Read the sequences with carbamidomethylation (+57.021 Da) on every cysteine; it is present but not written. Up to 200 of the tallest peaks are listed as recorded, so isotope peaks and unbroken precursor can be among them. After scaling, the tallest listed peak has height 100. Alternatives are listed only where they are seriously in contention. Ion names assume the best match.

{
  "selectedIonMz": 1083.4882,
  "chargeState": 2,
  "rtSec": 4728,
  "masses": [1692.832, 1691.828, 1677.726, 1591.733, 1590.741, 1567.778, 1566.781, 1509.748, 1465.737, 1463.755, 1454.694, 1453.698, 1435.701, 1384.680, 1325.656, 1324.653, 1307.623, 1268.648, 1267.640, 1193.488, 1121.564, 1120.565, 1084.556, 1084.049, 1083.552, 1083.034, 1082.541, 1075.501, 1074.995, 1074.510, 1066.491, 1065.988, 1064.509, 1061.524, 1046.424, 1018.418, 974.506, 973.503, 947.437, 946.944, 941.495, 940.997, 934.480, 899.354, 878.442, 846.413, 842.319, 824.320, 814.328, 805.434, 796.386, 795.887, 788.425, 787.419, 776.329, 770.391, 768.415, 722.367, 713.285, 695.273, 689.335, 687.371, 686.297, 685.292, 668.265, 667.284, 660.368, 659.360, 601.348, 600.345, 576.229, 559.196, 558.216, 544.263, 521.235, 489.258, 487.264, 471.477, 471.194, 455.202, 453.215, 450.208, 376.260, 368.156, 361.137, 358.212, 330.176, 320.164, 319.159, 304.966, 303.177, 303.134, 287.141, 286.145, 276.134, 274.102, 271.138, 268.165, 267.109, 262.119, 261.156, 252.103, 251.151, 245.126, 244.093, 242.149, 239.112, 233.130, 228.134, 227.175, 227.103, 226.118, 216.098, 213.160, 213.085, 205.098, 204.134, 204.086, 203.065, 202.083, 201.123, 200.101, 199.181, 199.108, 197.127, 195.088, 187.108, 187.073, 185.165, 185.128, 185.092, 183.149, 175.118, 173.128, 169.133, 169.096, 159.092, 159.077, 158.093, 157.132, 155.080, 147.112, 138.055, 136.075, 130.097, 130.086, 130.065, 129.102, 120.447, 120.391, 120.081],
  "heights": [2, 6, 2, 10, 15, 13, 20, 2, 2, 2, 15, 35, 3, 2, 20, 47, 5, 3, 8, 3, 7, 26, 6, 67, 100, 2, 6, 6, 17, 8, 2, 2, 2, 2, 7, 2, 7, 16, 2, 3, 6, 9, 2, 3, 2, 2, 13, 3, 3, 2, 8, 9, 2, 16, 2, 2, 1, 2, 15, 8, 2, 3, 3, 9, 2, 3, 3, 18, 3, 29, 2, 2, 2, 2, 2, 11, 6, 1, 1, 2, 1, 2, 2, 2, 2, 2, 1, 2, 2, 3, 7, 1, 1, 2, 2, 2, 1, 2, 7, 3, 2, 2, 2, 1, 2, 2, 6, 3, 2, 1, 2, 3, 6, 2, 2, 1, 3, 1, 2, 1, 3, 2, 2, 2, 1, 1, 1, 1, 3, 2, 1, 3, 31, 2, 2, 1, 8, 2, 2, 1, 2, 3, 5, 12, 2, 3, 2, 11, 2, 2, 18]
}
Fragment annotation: 120.081 is imm(F), 158.093 is y_1-17, 159.077 is b_2, 159.092 is imm(W), 175.118 is y_1, 187.073 is internal EG, 202.083 is internal SN, 203.065 is internal SD, 205.098 is internal GF, 216.098 is internal NT, 239.112 is internal TH, 267.109 is internal HE, 274.102 is b_3, 303.177 is y_2, 361.137 is b_4, 368.156 is internal THE, 489.258 is y_3, 558.216 is b_6-18, 559.196 is b_6-17, 576.229 is b_6, 659.360 is y_5, 660.368 is y_5 iso1, 685.292 is a_7, 686.297 is a_7 iso1, 695.273 is b_7-18, 713.285 is b_7, 770.391 is y_6-17, 787.419 is y_6, 788.425 is y_6 iso1, 795.887 is y_12^2, 796.386 is y_12^2 iso1, 814.328 is a_8, 824.320 is b_8-18, 842.319 is b_8, 846.413 is y_13^2, 899.354 is b_9, 946.944 is y_15^2, 947.437 is y_15^2 iso1, 973.503 is y_7, 974.506 is y_7 iso1, 1018.418 is a_10, 1046.424 is b_10, 1074.995 is prec-17^2, 1075.501 is prec-17^2 iso1, 1120.565 is y_8, 1121.564 is y_8 iso1, 1193.488 is b_11, 1267.640 is y_9, 1268.648 is y_9 iso1, 1307.623 is y_10-17, 1324.653 is y_10, 1325.656 is y_10 iso1, 1435.701 is y_11-18, 1453.698 is y_11, 1454.694 is y_11 iso1, 1590.741 is y_12, 1591.733 is y_12 iso1, 1677.726 is b_15, 1691.828 is y_13, 1692.832 is y_13 iso1
Likeliest peptide: ASDSNTHEGFFWQGLWQR (very high)
Modified residues: none
Formula: C98H132N28O29
Mass error: -4.5 ppm
Bond coverage: 15 of 17
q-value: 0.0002
Measured neutral mass: 2164.962 Da

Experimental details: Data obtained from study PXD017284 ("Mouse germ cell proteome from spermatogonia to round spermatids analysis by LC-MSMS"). The sample was prepared from Mus musculus. Sample details: material: male germ cells; fraction: fraction 4. The digestion used trypsin. The measurements used Q Exactive HF as the mass spectrometer and HCD for fragmentation.